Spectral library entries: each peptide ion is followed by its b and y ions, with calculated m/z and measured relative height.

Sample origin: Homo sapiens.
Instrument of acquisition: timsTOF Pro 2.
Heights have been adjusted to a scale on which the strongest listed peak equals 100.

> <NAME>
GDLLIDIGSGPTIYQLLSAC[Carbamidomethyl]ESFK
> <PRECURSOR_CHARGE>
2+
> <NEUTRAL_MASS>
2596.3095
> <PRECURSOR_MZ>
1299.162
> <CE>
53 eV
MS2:
286.140=72.61 = b3
294.181=100.00 = y2
381.213=56.84 = y3
399.224=100.00 = b4
512.308=74.76 = b5
627.335=51.56 = b6
670.286=88.43 = y5
740.419=89.45 = b7
741.324=70.51 = y6
828.356=73.68 = y7
884.472=82.13 = b9
941.440=98.93 = y8
941.494=69.48 = b10
1054.524=9.47 = y9
1182.582=62.11 = y10
1252.678=76.86 = b13
1345.646=42.11 = y11
1415.742=52.64 = b14

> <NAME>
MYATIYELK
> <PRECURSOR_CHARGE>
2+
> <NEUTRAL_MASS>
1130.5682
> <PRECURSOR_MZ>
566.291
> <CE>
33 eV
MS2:
260.197=62.50 = y2
295.111=83.35 = b2
366.148=45.14 = b3
389.239=65.28 = y3
467.196=69.43 = b4
552.303=100.00 = y4
580.280=55.57 = b5
665.387=69.43 = y5
743.343=81.93 = b6
766.435=63.18 = y6
837.472=100.00 = y7
1000.535=80.57 = y8

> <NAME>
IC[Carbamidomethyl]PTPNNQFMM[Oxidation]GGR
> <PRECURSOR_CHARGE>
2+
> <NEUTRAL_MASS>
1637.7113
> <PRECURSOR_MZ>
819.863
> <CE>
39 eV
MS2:
683.318=100.00 = b6
714.306=28.27 = y6
1167.503=11.23 = y10
1268.551=39.14 = y11
1365.604=39.14 = y12

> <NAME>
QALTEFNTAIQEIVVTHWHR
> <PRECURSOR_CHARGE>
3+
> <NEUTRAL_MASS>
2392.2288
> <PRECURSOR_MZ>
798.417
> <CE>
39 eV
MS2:
313.187=53.66 = b3
414.235=54.25 = b4
418.220=89.65 = y6++
543.277=41.46 = b5
588.817=50.00 = y9++
635.316=51.22 = y4
690.346=32.32 = b6
709.389=68.31 = y11++
736.364=42.07 = y5
744.907=45.12 = y12++
795.431=34.77 = y13++
804.389=48.78 = b7
835.432=79.25 = y6
852.452=100.00 = y14++
905.436=43.90 = b8
925.987=47.56 = y15++
934.501=80.47 = y7
976.473=27.44 = b9
990.508=57.32 = y16++
1041.032=60.35 = y17++
1041.536=37.21 = b18++
1047.585=17.69 = y8
1089.557=46.95 = b10
1097.574=37.79 = y18++
1133.092=52.44 = y19++
1176.627=10.97 = y9
1304.686=21.95 = y10
1346.659=42.68 = b12
1417.770=39.01 = y11

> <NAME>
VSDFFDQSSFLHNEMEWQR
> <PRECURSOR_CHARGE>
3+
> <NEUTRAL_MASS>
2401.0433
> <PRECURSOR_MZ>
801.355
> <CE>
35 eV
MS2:
302.135=41.92 = b3
375.174=51.46 = y5++
449.203=28.64 = b4
565.246=100.00 = y8++
596.271=27.39 = b5
618.299=26.98 = y4
621.788=48.14 = y9++
695.322=32.37 = y10++
711.298=44.82 = b6
738.838=26.56 = y11++
749.340=22.83 = y5
782.354=40.67 = y12++
839.357=15.36 = b7
846.383=41.92 = y13++
878.383=17.85 = y6
903.897=78.42 = y14++
926.389=39.43 = b8
957.404=14.53 = b16++
977.431=15.36 = y15++
992.425=19.51 = y7
1050.965=33.62 = y16++
1108.479=35.28 = y17++
1114.473=3.74 = b18++
1129.484=14.94 = y8
1151.995=34.86 = y18++
1389.637=19.92 = y10

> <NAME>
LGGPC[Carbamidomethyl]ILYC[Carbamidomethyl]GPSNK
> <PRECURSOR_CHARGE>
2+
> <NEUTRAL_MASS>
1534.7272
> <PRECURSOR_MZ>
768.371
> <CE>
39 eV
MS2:
228.134=65.43 = b3
502.262=100.00 = y5
598.302=27.93 = b6
662.293=64.70 = y6
711.386=84.57 = b7
825.356=14.71 = y7
874.449=37.50 = b8
938.440=14.71 = y8
1051.524=37.50 = y9
1091.501=86.04 = b10
1188.554=49.27 = b11
1211.555=36.04 = y10
1275.586=49.27 = b12
1308.608=48.54 = y11
1389.629=33.08 = b13